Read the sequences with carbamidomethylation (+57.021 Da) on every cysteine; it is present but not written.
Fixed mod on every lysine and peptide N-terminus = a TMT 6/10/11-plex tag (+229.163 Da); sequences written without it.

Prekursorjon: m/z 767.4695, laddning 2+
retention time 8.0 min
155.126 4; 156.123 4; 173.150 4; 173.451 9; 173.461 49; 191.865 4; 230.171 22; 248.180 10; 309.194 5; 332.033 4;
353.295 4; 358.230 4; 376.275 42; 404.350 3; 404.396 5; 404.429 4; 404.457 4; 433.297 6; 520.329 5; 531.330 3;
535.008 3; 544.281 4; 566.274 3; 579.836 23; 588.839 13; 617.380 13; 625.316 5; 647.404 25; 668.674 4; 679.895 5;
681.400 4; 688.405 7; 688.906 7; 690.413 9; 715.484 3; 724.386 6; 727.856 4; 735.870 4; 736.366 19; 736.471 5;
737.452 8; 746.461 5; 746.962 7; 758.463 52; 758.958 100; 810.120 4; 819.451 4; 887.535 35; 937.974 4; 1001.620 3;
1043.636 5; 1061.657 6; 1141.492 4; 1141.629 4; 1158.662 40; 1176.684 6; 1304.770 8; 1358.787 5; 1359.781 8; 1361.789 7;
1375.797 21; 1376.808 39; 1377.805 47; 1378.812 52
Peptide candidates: {"QKGDRDK": "moderate, 80%", "something else": "very low, 20%"}
Peak labels: 758.958 = parent-NH3 2+, 758.463 = parent-H2O 2+, 376.275 = y1, 1158.662 = b6, 887.535 = b4, 647.404 = y3, 579.836 = b6 2+, 230.171 = whole tag, 1043.636 = b5, 358.230 = b1, 819.451 = y5, 1141.629 = b6-NH3, 715.484 = b2

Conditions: The sample was taken from Homo sapiens. Sample conditions: material: sperm from semen; clinical group: normal. Proteins were digested with trypsin. Fragmentation: HCD; instrument: Orbitrap Fusion.